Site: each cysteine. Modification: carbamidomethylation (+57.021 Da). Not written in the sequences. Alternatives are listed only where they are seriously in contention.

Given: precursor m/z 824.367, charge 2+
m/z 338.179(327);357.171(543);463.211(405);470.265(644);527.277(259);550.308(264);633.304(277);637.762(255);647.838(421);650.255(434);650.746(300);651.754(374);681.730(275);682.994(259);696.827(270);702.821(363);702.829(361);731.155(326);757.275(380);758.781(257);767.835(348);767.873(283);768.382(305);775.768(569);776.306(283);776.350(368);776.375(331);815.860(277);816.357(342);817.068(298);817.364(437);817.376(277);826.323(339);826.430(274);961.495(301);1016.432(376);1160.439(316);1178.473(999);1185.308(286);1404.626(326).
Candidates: {"NELLGDDGNSSENQR": "90%"}
PTMs: none | Elemental formula: C63H102N22O30 | Calculated mass: 1646.7132 Da | Bonds covered: 5 of 14 | Protein's organism: Homo sapiens | Observed mass: 1646.719 Da | Order taken from the database: N1-E2, D6-S10, S11-R15
Fragment annotation:
m/z 338.179(327) n/a;357.171(543) b3;463.211(405) n/a;470.265(644) b4;527.277(259) b5;550.308(264) n/a;633.304(277) y5;637.762(255) y12-NH3^2+;647.838(421) n/a;650.255(434) n/a;650.746(300) n/a;651.754(374) n/a;681.730(275) n/a;682.994(259) n/a;696.827(270) n/a;702.821(363) y13^2+;702.829(361) n/a;731.155(326) n/a;757.275(380) n/a;758.781(257) n/a;767.835(348) n/a;767.873(283) n/a;768.382(305) n/a;775.768(569) n/a;776.306(283) n/a;776.350(368) n/a;776.375(331) n/a;815.860(277) p-NH3^2+;816.357(342) y7-H2O;817.068(298) n/a;817.364(437) n/a;817.376(277) n/a;826.323(339) n/a;826.430(274) n/a;961.495(301) n/a;1016.432(376) n/a;1160.439(316) y11-H2O;1178.473(999) y11;1185.308(286) n/a;1404.626(326) y13.

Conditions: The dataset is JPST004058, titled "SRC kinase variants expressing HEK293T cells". Taxonomy: Homo sapiens. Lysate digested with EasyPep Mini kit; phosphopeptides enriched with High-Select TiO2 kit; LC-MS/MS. Conditions of this sample: strain: HEK293T; material: cell lysate; extract: TiO2 phosphopeptide enrichment. Digestion: trypsin.